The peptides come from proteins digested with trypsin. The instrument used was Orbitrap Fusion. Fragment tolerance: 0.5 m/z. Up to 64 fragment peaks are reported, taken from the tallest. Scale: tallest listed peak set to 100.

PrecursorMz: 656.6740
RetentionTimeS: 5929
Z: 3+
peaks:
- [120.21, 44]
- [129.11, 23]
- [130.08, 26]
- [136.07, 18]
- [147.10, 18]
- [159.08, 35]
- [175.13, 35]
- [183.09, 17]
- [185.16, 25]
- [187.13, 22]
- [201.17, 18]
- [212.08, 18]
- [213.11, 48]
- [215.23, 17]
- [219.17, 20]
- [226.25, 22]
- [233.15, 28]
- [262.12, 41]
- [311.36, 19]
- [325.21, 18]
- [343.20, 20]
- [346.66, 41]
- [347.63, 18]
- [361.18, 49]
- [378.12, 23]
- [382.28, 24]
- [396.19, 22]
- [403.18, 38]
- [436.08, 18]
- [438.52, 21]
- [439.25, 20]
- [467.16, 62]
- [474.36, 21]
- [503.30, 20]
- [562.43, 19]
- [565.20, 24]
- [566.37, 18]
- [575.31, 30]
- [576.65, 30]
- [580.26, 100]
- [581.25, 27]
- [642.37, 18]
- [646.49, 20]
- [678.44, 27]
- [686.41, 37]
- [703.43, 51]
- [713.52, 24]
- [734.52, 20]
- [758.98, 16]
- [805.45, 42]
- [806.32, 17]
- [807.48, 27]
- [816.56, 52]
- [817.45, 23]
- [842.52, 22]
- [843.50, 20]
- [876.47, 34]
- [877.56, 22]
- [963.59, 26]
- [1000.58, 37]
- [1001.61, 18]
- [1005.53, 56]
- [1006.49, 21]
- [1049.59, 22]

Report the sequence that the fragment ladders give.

The precursor, m/z 656.6740 with charge state 3+, has neutral mass 1967.000 Da.

y fragments, read from the C-terminus, starting with one water and one proton (19.018):
y1 147.10: +128.08 = K/Q
y2 262.12: +115.02 = D
y3 361.18: +99.06 = V
y4 474.36: +113.18 = L/I
y5 575.31: +100.95 = T
y6 703.43: +128.12 = K/Q
y7 816.56: +113.13 = L/I
y8 963.59: +147.03 = F
Subtract the last y ion from the whole peptide (MH+): 1004.42 = an unread stretch

The b-ion series, read from the N-terminus, with a start of 1.007 (one proton):
b ion 396.19: +395.18 = an unread stretch
b ion 467.16: +70.97 = A
b ion 580.26: +113.10 = L/I
b ion 734.52: +154.26 = a gap that fits G + P (order open)
b ion 805.45: +70.93 = A
b ion 876.47: +71.02 = A
b ion 1005.53: +129.06 = E

Combined: (395.18 Da)AL(154.26 Da)AAEFL(K/Q)TLVD(K/Q). These steps give only the mass of each gap. Any L could be I.

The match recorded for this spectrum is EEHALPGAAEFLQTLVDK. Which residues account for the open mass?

The gap of 395.18 is EEH, calculated 395.144.
The gap of 154.26 is PG, calculated 154.074.
Peptide mass: 1967.000 Da (calculated).

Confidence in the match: 99%
Ions assigned:
120.21: F immonium
129.11: y1-H2O
130.08: y1-NH3 or b2 2+
147.10: y1
262.12: y2
343.20: y3-H2O
361.18: y3
378.12: b3-H2O
396.19: b3
403.18: b8 2+
467.16: b4
474.36: y4
503.30: b10 2+
575.31: y5
576.65: b11 2+
580.26: b5
581.25: b5 iso1
646.49: y12 2+
703.43: y6
734.52: b7
805.45: b8
806.32: b8 iso1
816.56: y7
817.45: y7 iso1
876.47: b9
877.56: b9 iso1
963.59: y8
1005.53: b10
1006.49: b10 iso1